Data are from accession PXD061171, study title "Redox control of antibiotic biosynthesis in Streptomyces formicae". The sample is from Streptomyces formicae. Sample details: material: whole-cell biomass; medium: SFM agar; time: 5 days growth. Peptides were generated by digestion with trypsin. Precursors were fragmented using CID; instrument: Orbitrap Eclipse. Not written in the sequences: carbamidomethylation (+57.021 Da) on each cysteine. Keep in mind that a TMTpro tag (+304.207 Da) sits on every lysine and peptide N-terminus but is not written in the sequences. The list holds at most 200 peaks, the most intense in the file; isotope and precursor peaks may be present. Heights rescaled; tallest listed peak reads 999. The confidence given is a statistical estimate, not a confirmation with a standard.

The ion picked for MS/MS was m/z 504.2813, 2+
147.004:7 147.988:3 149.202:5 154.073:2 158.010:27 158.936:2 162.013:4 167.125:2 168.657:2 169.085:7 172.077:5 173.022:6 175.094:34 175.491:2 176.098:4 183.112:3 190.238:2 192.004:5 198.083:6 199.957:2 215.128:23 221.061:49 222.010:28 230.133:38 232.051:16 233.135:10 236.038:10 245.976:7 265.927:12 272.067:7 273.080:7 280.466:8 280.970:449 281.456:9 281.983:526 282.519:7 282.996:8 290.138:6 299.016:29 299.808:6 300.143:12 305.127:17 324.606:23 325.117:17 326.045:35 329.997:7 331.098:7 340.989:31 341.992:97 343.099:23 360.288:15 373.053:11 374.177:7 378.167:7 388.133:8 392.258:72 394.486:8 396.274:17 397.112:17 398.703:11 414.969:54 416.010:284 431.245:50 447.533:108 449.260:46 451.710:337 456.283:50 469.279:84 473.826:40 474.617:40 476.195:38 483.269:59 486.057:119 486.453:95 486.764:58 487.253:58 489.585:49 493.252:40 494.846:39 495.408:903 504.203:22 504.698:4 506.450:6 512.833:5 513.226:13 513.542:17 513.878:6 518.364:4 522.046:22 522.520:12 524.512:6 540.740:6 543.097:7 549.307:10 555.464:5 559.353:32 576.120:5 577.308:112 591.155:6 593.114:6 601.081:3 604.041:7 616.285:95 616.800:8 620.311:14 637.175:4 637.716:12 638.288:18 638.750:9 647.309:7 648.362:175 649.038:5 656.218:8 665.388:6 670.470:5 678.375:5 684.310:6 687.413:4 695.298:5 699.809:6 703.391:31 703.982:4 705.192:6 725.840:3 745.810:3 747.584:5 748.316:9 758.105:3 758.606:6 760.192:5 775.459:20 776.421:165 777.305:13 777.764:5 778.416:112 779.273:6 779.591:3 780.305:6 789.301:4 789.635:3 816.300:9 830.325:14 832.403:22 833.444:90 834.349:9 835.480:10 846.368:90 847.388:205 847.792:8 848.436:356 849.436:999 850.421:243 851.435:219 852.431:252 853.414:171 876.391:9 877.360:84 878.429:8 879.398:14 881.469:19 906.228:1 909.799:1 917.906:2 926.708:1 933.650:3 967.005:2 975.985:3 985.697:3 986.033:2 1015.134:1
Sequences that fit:
1) SGGAAQGR	probable
Mods: only the fixed ones
Chemical formula: C34[13C]7H71N13[15N]2O14
Precursor mass error: +0.0 ppm
Share of listed intensity explained: 9%
Bonds covered: 6 of 7
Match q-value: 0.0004
Taxon: Streptomyces formicae
Fragment assignments: [(300.143, "y7-NH3++"), (392.258, "b1"), (431.245, "y4"), (449.260, "b2"), (577.308, "b4"), (648.362, "b5"), (776.421, "b6"), (833.444, "b7")]